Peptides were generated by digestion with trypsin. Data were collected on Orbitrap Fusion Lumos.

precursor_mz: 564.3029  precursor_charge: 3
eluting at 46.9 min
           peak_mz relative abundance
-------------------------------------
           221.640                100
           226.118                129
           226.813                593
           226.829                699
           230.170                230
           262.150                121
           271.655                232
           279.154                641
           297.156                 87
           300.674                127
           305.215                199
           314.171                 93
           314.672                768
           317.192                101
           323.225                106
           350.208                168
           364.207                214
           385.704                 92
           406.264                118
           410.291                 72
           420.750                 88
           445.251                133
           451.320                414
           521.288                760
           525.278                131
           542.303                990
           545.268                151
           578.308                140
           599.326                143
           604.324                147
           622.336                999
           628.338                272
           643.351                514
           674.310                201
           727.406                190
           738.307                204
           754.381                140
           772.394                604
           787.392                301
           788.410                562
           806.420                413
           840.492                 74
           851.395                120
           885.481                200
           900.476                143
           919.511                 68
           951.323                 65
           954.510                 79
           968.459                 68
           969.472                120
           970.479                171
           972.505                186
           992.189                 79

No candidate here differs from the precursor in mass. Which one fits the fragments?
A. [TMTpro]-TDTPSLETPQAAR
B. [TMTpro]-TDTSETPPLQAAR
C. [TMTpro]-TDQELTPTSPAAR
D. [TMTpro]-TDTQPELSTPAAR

(A)

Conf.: 99%
Labelled peaks:
mz,ion
226.118,internal-PQ
271.655,y5++
297.156,internal-PQA
305.215,tag ion
317.192,y3+
406.264,b1+
445.251,y4+
521.288,b2+
525.278,y5-NH3+
542.303,y5+
604.324,b3-H2O+
622.336,b3+
643.351,y6+
754.381,y7-H2O+
772.394,y7+
788.410,b5-H2O+
806.420,b5+
885.481,y8+
919.511,b6+
972.505,y9+